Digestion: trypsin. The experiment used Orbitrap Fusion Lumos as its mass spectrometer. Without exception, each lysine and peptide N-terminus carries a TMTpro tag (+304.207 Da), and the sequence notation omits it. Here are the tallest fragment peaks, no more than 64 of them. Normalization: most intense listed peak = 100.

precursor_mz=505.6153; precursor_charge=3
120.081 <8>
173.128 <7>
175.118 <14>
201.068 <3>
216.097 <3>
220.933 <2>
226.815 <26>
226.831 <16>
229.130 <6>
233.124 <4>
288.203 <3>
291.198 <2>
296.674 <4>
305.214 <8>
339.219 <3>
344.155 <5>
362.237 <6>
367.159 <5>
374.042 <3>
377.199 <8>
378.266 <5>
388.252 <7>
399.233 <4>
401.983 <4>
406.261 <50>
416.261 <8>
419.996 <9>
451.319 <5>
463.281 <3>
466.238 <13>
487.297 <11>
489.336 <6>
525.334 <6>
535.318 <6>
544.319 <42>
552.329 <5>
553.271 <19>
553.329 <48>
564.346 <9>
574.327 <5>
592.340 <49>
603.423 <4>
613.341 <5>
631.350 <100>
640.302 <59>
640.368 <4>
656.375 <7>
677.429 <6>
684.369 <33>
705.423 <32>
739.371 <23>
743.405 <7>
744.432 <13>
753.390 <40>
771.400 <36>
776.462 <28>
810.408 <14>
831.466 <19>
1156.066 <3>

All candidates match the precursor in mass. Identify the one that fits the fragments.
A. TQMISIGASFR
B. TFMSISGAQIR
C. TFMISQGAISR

Option: B; peptide: TFMSISGAQIR. Totals of matched b and y ions: 2 for A, 12 for B and 6 for C.

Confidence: 0.99
Peaks accounted for: 120.081 is imm. F, 175.118 is y1, 216.097 is int. SGA, 288.203 is y2, 305.214 is intact tag, 344.155 is int. SGAQ, 378.266 is a1, 399.233 is y3-NH3, 406.261 is b1, 416.261 is y3, 487.297 is y4, 525.334 is a2, 535.318 is b2-H2O, 544.319 is y5, 553.329 is b2, 613.341 is y6-H2O, 631.350 is y6, 656.375 is a3, 684.369 is b3, 743.405 is a4, 744.432 is y7, 753.390 is b4-H2O, 771.400 is b4, 831.466 is y8